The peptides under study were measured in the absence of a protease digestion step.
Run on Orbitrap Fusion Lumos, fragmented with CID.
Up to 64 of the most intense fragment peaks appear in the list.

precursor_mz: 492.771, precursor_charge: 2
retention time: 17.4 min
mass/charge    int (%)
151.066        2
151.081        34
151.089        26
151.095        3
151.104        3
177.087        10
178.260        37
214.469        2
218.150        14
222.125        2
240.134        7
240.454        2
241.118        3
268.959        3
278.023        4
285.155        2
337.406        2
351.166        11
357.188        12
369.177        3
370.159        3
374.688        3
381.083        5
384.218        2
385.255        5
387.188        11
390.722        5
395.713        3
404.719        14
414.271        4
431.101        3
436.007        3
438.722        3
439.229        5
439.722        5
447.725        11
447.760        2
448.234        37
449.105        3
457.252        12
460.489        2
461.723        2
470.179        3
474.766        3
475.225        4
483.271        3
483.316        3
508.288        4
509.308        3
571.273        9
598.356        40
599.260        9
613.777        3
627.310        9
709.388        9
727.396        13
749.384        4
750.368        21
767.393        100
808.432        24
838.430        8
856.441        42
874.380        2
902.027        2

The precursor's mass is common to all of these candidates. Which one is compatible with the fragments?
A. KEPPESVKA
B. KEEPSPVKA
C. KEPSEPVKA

KEEPSPVKA, option B.

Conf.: 99%
What each peak is:
y2 218.150
b2-H2O 240.134
b2-NH3 241.118
b3-H2O 369.177
b3-NH3 370.159
b3 387.188
y4 414.271
int. PSPVK 509.308
b5 571.273
y6 598.356
y7-H2O 709.388
y7 727.396
b7-H2O 749.384
b7-NH3 750.368
b7 767.393
y8-H2O 838.430
y8 856.441